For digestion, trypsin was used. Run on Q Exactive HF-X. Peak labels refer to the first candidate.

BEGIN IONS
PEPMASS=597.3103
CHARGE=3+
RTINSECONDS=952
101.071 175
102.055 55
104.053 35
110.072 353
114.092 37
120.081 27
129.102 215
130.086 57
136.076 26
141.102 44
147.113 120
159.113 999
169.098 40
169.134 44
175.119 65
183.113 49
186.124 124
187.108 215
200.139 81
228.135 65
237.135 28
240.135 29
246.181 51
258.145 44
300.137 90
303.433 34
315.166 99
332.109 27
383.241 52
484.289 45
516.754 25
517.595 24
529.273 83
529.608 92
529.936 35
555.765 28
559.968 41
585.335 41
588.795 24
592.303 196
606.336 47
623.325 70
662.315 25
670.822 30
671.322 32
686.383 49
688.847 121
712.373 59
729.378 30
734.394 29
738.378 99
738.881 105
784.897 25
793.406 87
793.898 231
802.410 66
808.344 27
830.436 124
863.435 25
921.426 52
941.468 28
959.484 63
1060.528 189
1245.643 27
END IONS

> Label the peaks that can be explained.
* 147.113 = y1 +K
* 246.181 = y2 +V
* 383.241 = y3 +H
* 484.289 = y4 +T
* 585.335 = y5 +T
* 686.383 = y6 +T
* 830.436 = y8 +GS
* 959.484 = y9 +E
* 1060.528 = y10 +T
* 1245.643 = y11 +K[Carbamidomethyl]
* 623.325 = y11++
* 688.847 = y12++ +M
* 738.378 = y13++ +V
* 802.410 = y14++ +Q
* 187.108 = b2 +SV
* 315.166 = b3 +Q
* 129.102 = y1-H2O
* 130.086 = y1-NH3
* 941.468 = y9-H2O
* 729.378 = y13-H2O++
* 793.406 = y14-H2O++
* 793.898 = y14-NH3++
* 169.098 = b2-H2O
* 159.113 = a2
* 200.139 = int. VQ-CO
* 228.135 = int. VQ
* 237.135 = int. HV
* 101.071 = imm Q
* 102.055 = imm E
* 104.053 = imm M
* 110.072 = imm H
* 738.881 = y13++ iso1

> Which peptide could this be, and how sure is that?
SVQVMK[Carbamidomethyl]TEGSTTTHVK
Conf.: probable